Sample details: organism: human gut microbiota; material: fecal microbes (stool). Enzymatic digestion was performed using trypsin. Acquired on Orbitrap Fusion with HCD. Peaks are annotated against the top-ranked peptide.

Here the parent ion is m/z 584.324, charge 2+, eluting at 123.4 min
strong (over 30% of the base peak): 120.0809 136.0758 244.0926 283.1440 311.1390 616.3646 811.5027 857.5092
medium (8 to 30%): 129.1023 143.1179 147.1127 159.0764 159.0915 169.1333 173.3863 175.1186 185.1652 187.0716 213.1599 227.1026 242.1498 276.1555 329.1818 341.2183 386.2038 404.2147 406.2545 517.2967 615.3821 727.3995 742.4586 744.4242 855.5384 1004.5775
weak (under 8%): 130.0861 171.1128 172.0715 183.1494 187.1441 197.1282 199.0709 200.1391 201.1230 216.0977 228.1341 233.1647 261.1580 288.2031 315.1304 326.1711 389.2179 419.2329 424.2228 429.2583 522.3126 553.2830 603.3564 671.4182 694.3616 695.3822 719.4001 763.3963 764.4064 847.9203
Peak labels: y1 +K 147.11, y2 +E 276.16, y3 +Q 404.21, y4 +L 517.30, y5 +V 616.36, y6 +Q 744.42, y7 +L 857.51, y7^2 429.26, y8 +F 1004.58, b2 +YF 311.14, b3 +L 424.22, y1-H2O 129.10, y1-NH3 130.09, y3-H2O 386.20, y6-NH3 727.40, a2 283.14, internal-VL-CO 185.17, internal-QV-CO 200.14, internal-VL 213.16, internal-QV 228.13, internal-FL-CO 233.16, internal-LQ 242.15, internal-FL 261.16, internal-LQV 341.22, internal-FLQ 389.22, F immonium 120.08, Y immonium 136.08
Suggested sequence: YFLQVLQEK
Conf.: 0.99
Alternatives: none
Calculated mass: 1166.6336 Da; Measured neutral mass: 1166.633 Da